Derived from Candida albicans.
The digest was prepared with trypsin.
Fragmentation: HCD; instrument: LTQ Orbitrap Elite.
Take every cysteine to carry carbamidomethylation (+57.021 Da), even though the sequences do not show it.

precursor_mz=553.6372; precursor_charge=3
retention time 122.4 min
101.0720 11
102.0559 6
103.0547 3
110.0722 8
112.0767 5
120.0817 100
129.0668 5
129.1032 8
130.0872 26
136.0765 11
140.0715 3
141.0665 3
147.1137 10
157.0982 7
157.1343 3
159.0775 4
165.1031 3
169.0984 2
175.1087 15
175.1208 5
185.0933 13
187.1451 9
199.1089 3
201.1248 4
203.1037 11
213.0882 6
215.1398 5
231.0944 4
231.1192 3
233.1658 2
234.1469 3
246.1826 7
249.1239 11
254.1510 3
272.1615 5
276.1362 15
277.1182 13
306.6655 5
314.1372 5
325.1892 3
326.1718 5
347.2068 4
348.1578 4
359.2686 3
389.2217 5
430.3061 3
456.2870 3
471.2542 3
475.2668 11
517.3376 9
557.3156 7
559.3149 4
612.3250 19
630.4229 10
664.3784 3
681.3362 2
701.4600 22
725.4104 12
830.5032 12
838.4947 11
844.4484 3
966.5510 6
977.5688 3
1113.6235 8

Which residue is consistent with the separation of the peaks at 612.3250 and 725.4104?
The gap is 113.0854, which matches leucine or isoleucine (L/I), residue mass 113.0841.

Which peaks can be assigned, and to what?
{"175.1208": "y1", "347.2068": "y3", "475.2668": "y4", "612.3250": "y5", "306.6655": "y5 2+", "725.4104": "y6", "838.4947": "y7", "966.5510": "y8", "1113.6235": "y9", "557.3156": "y9 2+", "664.3784": "y11 2+", "203.1037": "b2", "165.1031": "y3-H2O 2+", "185.0933": "b2-H2O", "314.1372": "b3-H2O", "175.1087": "a2", "187.1451": "int(TI-CO)", "215.1398": "int(TI)", "276.1362": "int(FQ)", "389.2217": "int(IFQ)", "101.0720": "Imm-Q", "102.0559": "Imm-E", "110.0722": "Imm-H", "120.0817": "Imm-F"}

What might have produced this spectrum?
TTETIFQLIHQATR
Estimated confidence: almost certain
Other candidates: none in contention